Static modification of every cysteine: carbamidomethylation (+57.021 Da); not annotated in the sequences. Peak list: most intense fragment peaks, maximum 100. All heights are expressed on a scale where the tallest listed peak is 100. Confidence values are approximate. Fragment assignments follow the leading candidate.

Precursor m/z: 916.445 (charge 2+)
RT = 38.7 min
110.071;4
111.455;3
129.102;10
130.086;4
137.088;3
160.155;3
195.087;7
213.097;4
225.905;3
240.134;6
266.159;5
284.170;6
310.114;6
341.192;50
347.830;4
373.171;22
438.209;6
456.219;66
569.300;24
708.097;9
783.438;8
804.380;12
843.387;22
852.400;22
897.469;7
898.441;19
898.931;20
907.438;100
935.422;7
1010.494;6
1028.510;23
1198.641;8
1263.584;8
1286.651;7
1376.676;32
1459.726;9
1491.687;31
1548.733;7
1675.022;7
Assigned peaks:
y2 +HK	284.170
y3 +G	341.192
y4 +N[+0.9840]	456.219
y5 +L	569.300
y7 +TL	783.438
y8 +N	897.469
y9 +M	1028.510
y11 +GL	1198.641
y14 +SSS	1459.726
y16++ +ED	852.400
b3 +KED	373.171
b8	804.380
b9 +M	935.422
b12 +NTL	1263.584
b13 +L	1376.676
b14 +N[+0.9840]	1491.687
b15 +G	1548.733
b16++ +H	843.387
y1-H2O	129.102
y1-NH3	130.086
y2-H2O	266.159
y4-H2O	438.209
y9-H2O	1010.494
b2-H2O	240.134
parent-H2O++	907.438
int(GH)	195.087
int(N[+0.9840]GH)	310.114
imm. H	110.071
Sequence: KEDSSSGLMNTLLN[+0.9840]GHK
Confidence: 0.99
Calculated monoisotopic mass: 1830.8782 Da; Matched intensity: 86%; Bonds covered: 11 of 16; Protein: SWI/SNF-related matrix-associated actin-dependent regulator of chromatin subfamily E member 1-related (HMG20B, Q9P0W2); Position in protein: 157-173; Taxon: Homo sapiens; Order not shown by the fragments: E2-D3, G7-L8, T11-L12

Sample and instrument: Sampled organism(s): Homo sapiens. For digestion, trypsin was used. These are HCD spectra.